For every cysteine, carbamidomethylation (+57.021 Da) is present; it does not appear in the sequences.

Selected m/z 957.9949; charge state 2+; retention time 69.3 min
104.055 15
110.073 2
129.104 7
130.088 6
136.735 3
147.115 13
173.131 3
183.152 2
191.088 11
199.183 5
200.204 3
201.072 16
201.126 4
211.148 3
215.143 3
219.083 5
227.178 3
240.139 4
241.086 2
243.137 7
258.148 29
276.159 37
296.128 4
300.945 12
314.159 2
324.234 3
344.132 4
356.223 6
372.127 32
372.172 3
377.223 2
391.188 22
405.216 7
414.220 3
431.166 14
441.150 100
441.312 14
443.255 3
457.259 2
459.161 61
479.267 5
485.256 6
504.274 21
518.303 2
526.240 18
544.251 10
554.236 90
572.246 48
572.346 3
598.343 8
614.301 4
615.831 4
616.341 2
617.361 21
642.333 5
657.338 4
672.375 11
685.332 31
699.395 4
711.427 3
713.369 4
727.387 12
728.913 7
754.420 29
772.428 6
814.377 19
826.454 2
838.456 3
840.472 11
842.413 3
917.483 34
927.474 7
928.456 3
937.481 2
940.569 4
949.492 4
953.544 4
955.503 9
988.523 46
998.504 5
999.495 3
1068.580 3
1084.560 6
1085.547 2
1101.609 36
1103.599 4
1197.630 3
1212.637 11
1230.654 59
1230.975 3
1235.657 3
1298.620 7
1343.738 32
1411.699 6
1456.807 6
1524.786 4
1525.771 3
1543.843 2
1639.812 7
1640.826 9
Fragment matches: 147.12 y1 | 276.16 y2 | 391.19 y3 | 504.27 y4 | 617.36 y5 | 754.42 y6 | 917.48 y7 | 988.52 y8 | 1101.61 y9 | 1230.65 y10 | 615.83 y10(2+) | 1343.74 y11 | 672.38 y11(2+) | 728.91 y12(2+) | 1543.84 y13 | 772.43 y13(2+) | 241.09 b2 | 372.13 b3 | 459.16 b4 | 572.25 b5 | 685.33 b6 | 814.38 b7 | 998.50 b9 | 1298.62 b11 | 1411.70 b12 | 1524.79 b13 | 1639.81 b14 | 129.10 y1-18 | 130.09 y1-17 | 258.15 y2-18 | 1212.64 y10-18 | 441.15 b4-18 | 554.24 b5-18 | 344.13 a3 | 431.17 a4 | 544.25 a5 | 657.34 a6 | 173.13 internal SL-28 | 191.09 internal MS-28 | 199.18 internal LI-28 | 201.07 internal MS-18 | 201.13 internal SL | 215.14 internal IE-28 | 219.08 internal MS | 227.18 internal LI | 243.14 internal IE | 356.22 internal LIE | 372.17 internal AYH | 414.22 internal YHI | 443.26 internal SLIE | 479.27 internal HILD | 485.26 internal LAYH | 104.06 immonium M | 110.07 immonium H | 1640.83 b14 isotope
Call: [Gln->pyro-Glu]-QEMSLIELAYHILDEK (confidence 99%)
PTMs: cyclisation to pyroglutamate on the N-terminus
Elemental formula: C86H135N19O28S
Intensity explained: 82%
Bond coverage: 14 of 15
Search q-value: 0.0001
Taxon: Brochothrix thermosphacta
Residues whose order the peaks leave open: Q1-E2

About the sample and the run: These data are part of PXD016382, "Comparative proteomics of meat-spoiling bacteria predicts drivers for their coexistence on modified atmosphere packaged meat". The digest was prepared with trypsin. Acquisition details: instrument Q Exactive HF-X, fragmentation HCD.